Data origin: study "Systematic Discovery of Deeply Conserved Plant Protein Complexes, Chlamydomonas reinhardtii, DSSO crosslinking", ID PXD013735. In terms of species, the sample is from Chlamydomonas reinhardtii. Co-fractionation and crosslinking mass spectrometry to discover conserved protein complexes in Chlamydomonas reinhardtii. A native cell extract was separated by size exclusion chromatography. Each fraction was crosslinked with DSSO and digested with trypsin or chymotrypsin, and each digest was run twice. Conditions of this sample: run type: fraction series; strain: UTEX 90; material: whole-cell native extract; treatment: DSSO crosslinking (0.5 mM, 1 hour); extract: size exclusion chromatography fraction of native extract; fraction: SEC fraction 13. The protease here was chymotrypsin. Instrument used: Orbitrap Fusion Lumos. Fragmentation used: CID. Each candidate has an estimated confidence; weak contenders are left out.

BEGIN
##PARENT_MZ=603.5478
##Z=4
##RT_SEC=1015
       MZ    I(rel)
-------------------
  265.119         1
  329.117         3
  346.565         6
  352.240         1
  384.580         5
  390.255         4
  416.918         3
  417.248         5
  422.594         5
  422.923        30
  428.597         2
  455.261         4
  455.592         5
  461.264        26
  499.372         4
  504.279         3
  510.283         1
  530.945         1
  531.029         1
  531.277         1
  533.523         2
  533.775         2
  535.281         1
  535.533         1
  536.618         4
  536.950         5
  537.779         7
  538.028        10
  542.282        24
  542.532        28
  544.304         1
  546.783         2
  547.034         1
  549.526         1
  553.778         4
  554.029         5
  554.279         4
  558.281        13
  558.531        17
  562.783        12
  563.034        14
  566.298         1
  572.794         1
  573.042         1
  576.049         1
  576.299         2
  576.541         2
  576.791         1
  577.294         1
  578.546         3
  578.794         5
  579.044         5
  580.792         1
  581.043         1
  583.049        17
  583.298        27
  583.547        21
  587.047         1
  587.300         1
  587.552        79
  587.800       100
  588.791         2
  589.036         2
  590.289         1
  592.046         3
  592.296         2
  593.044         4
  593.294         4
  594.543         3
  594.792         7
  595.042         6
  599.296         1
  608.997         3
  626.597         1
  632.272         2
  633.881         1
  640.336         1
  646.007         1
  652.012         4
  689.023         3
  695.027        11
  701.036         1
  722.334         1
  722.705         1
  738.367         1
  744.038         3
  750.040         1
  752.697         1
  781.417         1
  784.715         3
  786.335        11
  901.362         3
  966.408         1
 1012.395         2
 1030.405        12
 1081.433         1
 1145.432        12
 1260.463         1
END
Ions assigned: y2-CH4SO = 265.119, y2 = 329.117, b8+++ = 346.565, b9+++ = 384.580, b10+++ = 422.923, b11+++ = 461.264, b12+++ = 504.279, internal RRND = 542.282, b14+++ = 566.298, precursor-CH4SO++++ = 587.552, precursor-CH4SO++++ isotope = 587.800, precursor-NH3++++ = 599.296, b15+++ = 608.997, b10++ = 633.881, b16+++ = 652.012, b17+++ = 695.027, y6-CH4SO = 722.334, b18+++ = 744.038, y6 = 786.335, y7 = 901.362, y8-CH4SO = 966.408, y8-H2O = 1012.395, y8 = 1030.405, y9-CH4SO = 1081.433, y9 = 1145.432, y10 = 1260.463
Interpretation: RIVISRRRNDDEDAKEEM(ox)Y
Reliability: 0.99
Elemental formula: C98H163N33O36S
Intensity explained: 53%
Cleavages seen: 11 of 18
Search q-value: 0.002
Observed mass: 2410.162 Da